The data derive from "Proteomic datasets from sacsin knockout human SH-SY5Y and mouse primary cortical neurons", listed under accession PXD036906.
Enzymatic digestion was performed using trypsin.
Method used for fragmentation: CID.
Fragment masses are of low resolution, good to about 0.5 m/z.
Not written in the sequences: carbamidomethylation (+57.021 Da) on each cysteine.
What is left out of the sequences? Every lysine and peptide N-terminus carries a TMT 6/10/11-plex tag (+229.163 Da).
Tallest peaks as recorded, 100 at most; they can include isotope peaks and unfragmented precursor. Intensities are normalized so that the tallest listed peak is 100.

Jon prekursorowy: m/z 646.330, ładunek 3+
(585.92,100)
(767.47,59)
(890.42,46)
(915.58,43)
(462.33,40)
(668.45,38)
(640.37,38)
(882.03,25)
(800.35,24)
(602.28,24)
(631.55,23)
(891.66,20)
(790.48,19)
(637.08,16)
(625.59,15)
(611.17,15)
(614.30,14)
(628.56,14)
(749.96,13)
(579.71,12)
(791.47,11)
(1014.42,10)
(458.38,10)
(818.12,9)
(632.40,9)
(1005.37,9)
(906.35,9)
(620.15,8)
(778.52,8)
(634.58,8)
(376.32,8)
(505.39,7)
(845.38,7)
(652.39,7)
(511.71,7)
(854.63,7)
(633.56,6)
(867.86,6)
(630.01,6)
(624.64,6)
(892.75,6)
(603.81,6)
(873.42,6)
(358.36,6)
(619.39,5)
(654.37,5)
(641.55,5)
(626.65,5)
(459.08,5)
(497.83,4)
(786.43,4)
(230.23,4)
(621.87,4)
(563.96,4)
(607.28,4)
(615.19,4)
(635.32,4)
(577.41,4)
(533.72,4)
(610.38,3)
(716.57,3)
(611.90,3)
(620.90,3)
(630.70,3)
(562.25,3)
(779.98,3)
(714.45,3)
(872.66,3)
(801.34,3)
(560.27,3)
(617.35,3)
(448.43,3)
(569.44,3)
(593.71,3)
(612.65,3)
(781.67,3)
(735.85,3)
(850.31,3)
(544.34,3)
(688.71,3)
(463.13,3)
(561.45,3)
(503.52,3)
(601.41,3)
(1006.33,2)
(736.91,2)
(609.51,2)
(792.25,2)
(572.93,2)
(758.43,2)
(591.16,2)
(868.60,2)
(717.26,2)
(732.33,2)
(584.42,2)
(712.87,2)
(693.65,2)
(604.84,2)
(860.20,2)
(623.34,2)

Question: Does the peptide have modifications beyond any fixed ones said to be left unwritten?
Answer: No, none to report.

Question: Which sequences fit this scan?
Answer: QFFDRVPSEYTYR (99%)

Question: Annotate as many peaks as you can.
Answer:
ion	m/z
b1	358.36
y7^2+	458.38
b5^2+	462.33
b2	505.39
y9^2+	585.92
y4	602.28
precursor-18^3+	640.37
b3	652.39
b9^2+	668.45
b10^2+	749.96
b4	767.47
y12^2+	790.48
b11^2+ or y6-18	800.35
y6	818.12
b12^2+	882.03
b5-17	906.35
y7	915.58
y8	1014.42